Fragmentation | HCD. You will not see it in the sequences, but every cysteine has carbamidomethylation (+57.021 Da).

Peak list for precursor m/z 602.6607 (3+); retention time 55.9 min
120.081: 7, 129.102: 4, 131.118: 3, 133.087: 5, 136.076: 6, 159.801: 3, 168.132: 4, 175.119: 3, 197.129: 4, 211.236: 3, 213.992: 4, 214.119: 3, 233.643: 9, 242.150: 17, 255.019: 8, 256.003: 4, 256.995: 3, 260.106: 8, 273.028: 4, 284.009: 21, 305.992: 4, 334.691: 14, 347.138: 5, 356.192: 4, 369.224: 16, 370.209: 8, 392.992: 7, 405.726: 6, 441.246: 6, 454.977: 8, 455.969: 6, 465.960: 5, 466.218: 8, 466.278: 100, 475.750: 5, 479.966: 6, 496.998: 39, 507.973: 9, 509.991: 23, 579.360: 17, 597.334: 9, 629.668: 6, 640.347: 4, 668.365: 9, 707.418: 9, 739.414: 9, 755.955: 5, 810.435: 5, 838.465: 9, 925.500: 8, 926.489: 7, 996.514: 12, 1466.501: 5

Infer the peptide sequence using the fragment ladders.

The precursor at m/z 602.6607 with charge 3+ has a neutral mass of 1804.960 Da.

From a start of water plus a proton (19.018), the y ions read from the C-terminal end:
y1 175.119: +156.101 = R
y3 369.224: +194.105 = possibly P + P
y4 466.278: +97.054 = P
y5 579.360: +113.082 = L/I
y6 707.418: +128.058 = Q
y7 838.465: +131.047 = M
y8 925.500: +87.035 = S
From the end of the y ladder to the whole peptide (MH+): 880.47 = unidentified residues

Stepping through the b ions from the N-terminus, beginning from a proton (1.007):
b2 242.150: +241.143 = a gap consistent with L/I + Q
b? 597.334: +355.184 = unidentified residues
b? 668.365: +71.031 = A
b? 739.414: +71.049 = A
b? 810.435: +71.021 = A

Joining the ladders at b 810.435 and y 925.500: 71.04 = A

These singly charged ions give only part of the sequence: [241.143 Da][355.184 Da]AAAASMQLP[194.105 Da]R. Mass does not tell L from I, so L stands for either.

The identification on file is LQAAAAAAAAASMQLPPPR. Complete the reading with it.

241.143: LQ, 241.143 by calculation
355.184: AAAAA, 355.186 by calculation
194.105: PP, 194.106 by calculation
Whole peptide: calculated 1804.962 Da, measured 1804.960.

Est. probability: 99%
Interpreted peaks: 175.119 y1, 369.224 y3, 466.278 y4, 233.643 y4^2, 579.360 y5, 707.418 y6, 838.465 y7, 925.500 y8, 996.514 y9, 242.150 b2, 597.334 b7, 668.365 b8, 739.414 b9, 810.435 b10, 214.119 AAA internal, 260.106 MQ internal, 347.138 SMQ internal